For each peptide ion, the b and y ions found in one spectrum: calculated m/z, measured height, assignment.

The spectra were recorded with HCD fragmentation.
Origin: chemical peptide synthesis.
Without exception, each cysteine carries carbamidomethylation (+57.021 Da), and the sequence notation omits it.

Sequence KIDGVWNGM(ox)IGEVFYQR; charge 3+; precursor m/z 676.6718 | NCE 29
mz 898.442 intens 1000 [y7+]
mz 613.309 intens 735 [y4+]
mz 712.378 intens 434 [y5+]
mz 466.241 intens 337 [y3+]
mz 1011.526 intens 277 [y8+]
mz 841.420 intens 265 [y6+]
mz 1017.482 intens 265 [b9+]
mz 513.303 intens 253 [b5+]
mz 870.447 intens 241 [b8+]
mz 435.727 intens 169 [b8++]
mz 175.119 intens 157 [y1+]
mz 699.382 intens 120 [b6+]
mz 303.178 intens 108 [y2+]
mz 509.245 intens 96 [b9++]
mz 357.213 intens 72 [b3+]
mz 813.425 intens 60 [b7+]
mz 1130.566 intens 48 [b10+]
mz 1316.630 intens 48 [b12+]
mz 356.692 intens 36 [y5++]
mz 407.216 intens 36 [b7++]
mz 658.819 intens 36 [b12++]
mz 758.356 intens 36 [y12++]
mz 242.186 intens 24 [b2+]
mz 307.158 intens 24 [y4++]
mz 594.298 intens 24 [b11++]
mz 1215.583 intens 24 [y10+]
mz 565.787 intens 12 [b10++]
mz 1187.588 intens 12 [b11+]

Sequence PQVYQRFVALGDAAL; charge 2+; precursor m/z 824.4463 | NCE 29
mz 687.862 intens 1000 [b12++]
mz 226.119 intens 580 [b2+]
mz 545.296 intens 460 [b9++]
mz 723.380 intens 370 [b13++]
mz 1018.547 intens 300 [b8+]
mz 325.187 intens 280 [b3+]
mz 1089.584 intens 270 [b9+]
mz 1202.668 intens 230 [b10+]
mz 601.838 intens 210 [b10++]
mz 1422.774 intens 190 [y13+]
mz 509.777 intens 180 [b8++]
mz 1323.706 intens 170 [y12+]
mz 203.139 intens 160 [y2+]
mz 630.346 intens 140 [y7+]
mz 1374.716 intens 140 [b12+]
mz 758.899 intens 110 [b14++]
mz 460.243 intens 90 [b7++]
mz 1445.754 intens 80 [b13+]
mz 132.102 intens 70 [y1+]
mz 772.410 intens 70 [b6+]
mz 919.478 intens 70 [b7+]
mz 1259.690 intens 70 [b11+]
mz 559.309 intens 60 [y6+]
mz 1160.642 intens 60 [y11+]
mz 446.225 intens 50 [y5+]
mz 488.250 intens 50 [b4+]
mz 1032.584 intens 50 [y10+]
mz 274.176 intens 30 [y3+]
mz 616.309 intens 30 [b5+]
mz 1550.833 intens 30 [y14+]
mz 1516.791 intens 20 [b14+]
mz 389.203 intens 10 [y4+]

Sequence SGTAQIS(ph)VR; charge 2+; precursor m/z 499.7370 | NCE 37
mz 175.119 intens 1000 [y1+]
mz 246.108 intens 330 [b3+]
mz 274.187 intens 320 [y2+]
mz 145.061 intens 190 [b2+]
mz 441.186 intens 110 [y3+]
mz 753.365 intens 50 [y6+]
mz 317.146 intens 30 [b4+]

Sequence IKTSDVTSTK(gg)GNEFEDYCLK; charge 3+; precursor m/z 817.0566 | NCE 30
mz 974.429 intens 1000 [y7+]
mz 1274.536 intens 920 [y10+]
mz 827.360 intens 720 [y6+]
mz 242.186 intens 710 [b2+]
mz 1104.492 intens 650 [y18++]
mz 583.291 intens 530 [y4+]
mz 698.318 intens 490 [y5+]
mz 1103.471 intens 430 [y8+]
mz 420.228 intens 400 [y3+]
mz 758.840 intens 330 [y11++]
mz 1217.514 intens 320 [y9+]
mz 147.113 intens 290 [y1+]
mz 903.404 intens 290 [y14++]
mz 644.361 intens 270 [b6+]
mz 809.364 intens 270 [y12++]
mz 545.293 intens 210 [b5+]
mz 260.197 intens 200 [y2+]
mz 343.234 intens 190 [b3+]
mz 1095.486 intens 190 [b18++]
mz 745.409 intens 160 [b7+]
mz 852.880 intens 160 [y13++]
mz 952.938 intens 160 [y15++]
mz 933.489 intens 150 [b9+]
mz 1168.539 intens 150 [y19++]
mz 1053.968 intens 130 [y17++]
mz 1516.674 intens 130 [y11+]
mz 738.370 intens 120 [b13++]
mz 1010.452 intens 80 [y16++]
mz 1805.801 intens 80 [y14+]

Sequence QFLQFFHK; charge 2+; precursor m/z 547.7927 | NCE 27
mz 578.309 intens 1000 [y4+]
mz 819.451 intens 960 [y6+]
mz 706.367 intens 620 [y5+]
mz 284.172 intens 510 [y2+]
mz 147.113 intens 390 [y1+]
mz 431.240 intens 380 [y3+]
mz 276.134 intens 370 [b2+]
mz 389.218 intens 330 [b3+]
mz 410.229 intens 330 [y6++]
mz 474.740 intens 230 [b7++]
mz 966.520 intens 180 [y7+]
mz 483.763 intens 130 [y7++]
mz 948.473 intens 130 [b7+]
mz 353.687 intens 110 [y5++]
mz 517.277 intens 40 [b4+]
mz 664.345 intens 20 [b5+]
mz 811.414 intens 20 [b6+]

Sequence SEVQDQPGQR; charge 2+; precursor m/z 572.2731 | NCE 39
mz 217.082 intens 1000 [b2+]
mz 457.252 intens 950 [y4+]
mz 700.337 intens 690 [y6+]
mz 828.396 intens 630 [y7+]
mz 585.310 intens 610 [y5+]
mz 927.464 intens 270 [y8+]
mz 175.119 intens 200 [y1+]
mz 360.199 intens 90 [y3+]

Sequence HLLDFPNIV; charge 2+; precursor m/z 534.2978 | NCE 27
mz 837.425 intens 1000 [b7+]
mz 626.330 intens 560 [b5+]
mz 362.195 intens 120 [b6++]
mz 419.216 intens 110 [b7++]
mz 231.170 intens 80 [y2+]
mz 950.509 intens 80 [b8+]
mz 479.261 intens 70 [b4+]
mz 475.758 intens 60 [b8++]
mz 118.086 intens 40 [y1+]
mz 251.150 intens 40 [b2+]
mz 442.266 intens 30 [y4+]
mz 364.234 intens 20 [b3+]
mz 723.382 intens 10 [b6+]

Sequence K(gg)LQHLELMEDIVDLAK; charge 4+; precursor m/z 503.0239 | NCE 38
mz 545.329 intens 1000 [y5+]
mz 446.261 intens 810 [y4+]
mz 432.240 intens 550 [b6++]
mz 863.473 intens 520 [b6+]
mz 488.782 intens 500 [b7++]
mz 976.557 intens 490 [b7+]
mz 218.150 intens 430 [y2+]
mz 147.113 intens 330 [y1+]
mz 331.234 intens 330 [y3+]
mz 621.347 intens 220 [b4+]
mz 734.431 intens 170 [b5+]
mz 554.303 intens 160 [b8++]
mz 773.440 intens 150 [y7+]
mz 658.413 intens 130 [y6+]
mz 1107.598 intens 100 [b8+]
mz 676.337 intens 90 [b10++]
mz 356.229 intens 70 [b2+]
mz 618.824 intens 70 [b9++]
mz 902.483 intens 70 [y8+]
mz 1351.667 intens 70 [b10+]
mz 273.168 intens 60 [y5++]
mz 367.719 intens 50 [b5++]
mz 484.288 intens 50 [b3+]
mz 451.745 intens 30 [y8++]

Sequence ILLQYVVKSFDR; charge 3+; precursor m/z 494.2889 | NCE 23
mz 627.846 intens 1000 [y10++]
mz 684.388 intens 310 [y11++]
mz 227.175 intens 180 [b2+]
mz 571.304 intens 90 [y9++]
mz 507.274 intens 40 [y8++]
mz 524.246 intens 20 [y4+]